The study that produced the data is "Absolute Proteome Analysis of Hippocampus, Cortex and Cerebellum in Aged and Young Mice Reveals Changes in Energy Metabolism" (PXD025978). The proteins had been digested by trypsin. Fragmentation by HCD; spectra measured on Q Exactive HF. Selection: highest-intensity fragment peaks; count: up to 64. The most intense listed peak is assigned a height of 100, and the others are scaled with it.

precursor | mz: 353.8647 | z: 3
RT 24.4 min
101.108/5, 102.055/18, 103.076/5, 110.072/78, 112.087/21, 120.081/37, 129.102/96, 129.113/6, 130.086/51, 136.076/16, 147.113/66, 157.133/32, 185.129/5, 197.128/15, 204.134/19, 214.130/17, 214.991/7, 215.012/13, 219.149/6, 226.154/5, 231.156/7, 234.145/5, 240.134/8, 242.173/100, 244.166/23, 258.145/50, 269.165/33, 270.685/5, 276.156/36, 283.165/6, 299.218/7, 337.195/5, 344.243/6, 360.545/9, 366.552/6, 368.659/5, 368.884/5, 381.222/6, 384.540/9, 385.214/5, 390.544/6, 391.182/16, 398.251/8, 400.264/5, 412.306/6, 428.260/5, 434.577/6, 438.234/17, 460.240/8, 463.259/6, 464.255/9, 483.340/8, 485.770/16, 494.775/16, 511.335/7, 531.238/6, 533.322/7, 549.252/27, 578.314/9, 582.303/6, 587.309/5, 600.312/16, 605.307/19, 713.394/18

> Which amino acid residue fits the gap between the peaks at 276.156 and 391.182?
Difference 115.026, in line with aspartate (D) (residue mass 115.027).

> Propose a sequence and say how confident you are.
AIRGLGTDEK
P(correct): 99%
Also possible: -

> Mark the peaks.
101.108 -> immonium K, 102.055 -> immonium E, 112.087 -> immonium R-NH3, 129.102 -> y1-H2O, 129.113 -> immonium R, 130.086 -> y1-NH3, 147.113 -> y1, 157.133 -> a2, 185.129 -> b2, 258.145 -> y2-H2O, 276.156 -> y2, 381.222 -> b4-NH3, 391.182 -> y3, 398.251 -> b4, 438.234 -> y8^2, 483.340 -> a5, 485.770 -> y9-H2O^2, 494.775 -> y9^2, 511.335 -> b5, 531.238 -> y5-H2O, 549.252 -> y5

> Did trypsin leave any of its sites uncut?
Yes: after R3 (1 in all).

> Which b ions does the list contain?
b2, b4 and b5.

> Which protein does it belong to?
Annexin A3 (Anxa3, O35639), residues 30 to 39.

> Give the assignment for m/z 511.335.
The ion observed at m/z 511.335 is b5. It represents the first 5 residues (AIRGL), charge 1+.